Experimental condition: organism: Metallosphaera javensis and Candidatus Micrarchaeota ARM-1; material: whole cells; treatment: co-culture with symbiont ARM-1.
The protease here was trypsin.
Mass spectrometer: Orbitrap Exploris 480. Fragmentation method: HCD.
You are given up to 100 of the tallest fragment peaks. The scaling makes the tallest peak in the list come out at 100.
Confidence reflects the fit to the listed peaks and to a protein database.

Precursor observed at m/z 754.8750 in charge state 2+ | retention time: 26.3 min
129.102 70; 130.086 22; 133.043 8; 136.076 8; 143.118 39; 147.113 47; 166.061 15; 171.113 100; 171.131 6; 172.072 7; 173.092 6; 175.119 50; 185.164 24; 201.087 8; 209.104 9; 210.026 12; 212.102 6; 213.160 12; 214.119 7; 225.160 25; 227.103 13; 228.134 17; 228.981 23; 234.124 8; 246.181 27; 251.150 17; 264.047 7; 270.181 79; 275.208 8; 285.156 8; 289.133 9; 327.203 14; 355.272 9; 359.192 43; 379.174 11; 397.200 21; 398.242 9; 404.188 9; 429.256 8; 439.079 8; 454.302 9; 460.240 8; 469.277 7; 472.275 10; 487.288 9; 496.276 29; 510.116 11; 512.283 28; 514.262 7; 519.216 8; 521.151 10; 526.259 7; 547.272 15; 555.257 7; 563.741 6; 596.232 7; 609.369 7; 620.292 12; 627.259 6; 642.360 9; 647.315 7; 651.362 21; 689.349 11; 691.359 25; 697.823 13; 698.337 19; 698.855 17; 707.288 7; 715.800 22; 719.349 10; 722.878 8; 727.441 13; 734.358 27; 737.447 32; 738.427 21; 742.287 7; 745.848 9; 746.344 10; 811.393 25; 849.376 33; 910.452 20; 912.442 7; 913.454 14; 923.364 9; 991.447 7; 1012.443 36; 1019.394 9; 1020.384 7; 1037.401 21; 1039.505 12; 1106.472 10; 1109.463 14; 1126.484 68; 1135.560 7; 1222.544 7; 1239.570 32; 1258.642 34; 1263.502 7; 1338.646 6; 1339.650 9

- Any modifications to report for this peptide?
  Yes, carbamidomethylation on C9.

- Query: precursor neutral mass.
  Result 1507.735 Da; calc: (m/z − 1.00728) × 2.

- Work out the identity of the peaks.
  129.102,y(1)-H2O+
130.086,y(1)-NH3+
133.043,imm. C(cam)
136.076,imm. Y
143.118,a(2)+
147.113,y(1)+
171.113,b(2)+
270.181,b(3)+
327.203,internal-VIN
359.192,y(3)+
398.242,internal-AVIN
469.277,y(4)-H2O+
487.288,y(4)+
563.741,y(9)++
620.292,y(10)++
642.360,b(6)-H2O+
647.315,y(5)+
734.358,y(6)+
849.376,y(7)+
1012.443,y(8)+
1109.463,y(9)-NH3+
1126.484,y(9)+
1222.544,y(10)-NH3+
1239.570,y(10)+
1338.646,y(11)+
1339.650,y(11)+ M+1

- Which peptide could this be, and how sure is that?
  VAVINYDSC[Carbamidomethyl]KPDK
Estimated confidence: 99%

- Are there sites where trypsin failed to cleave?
  No site was missed.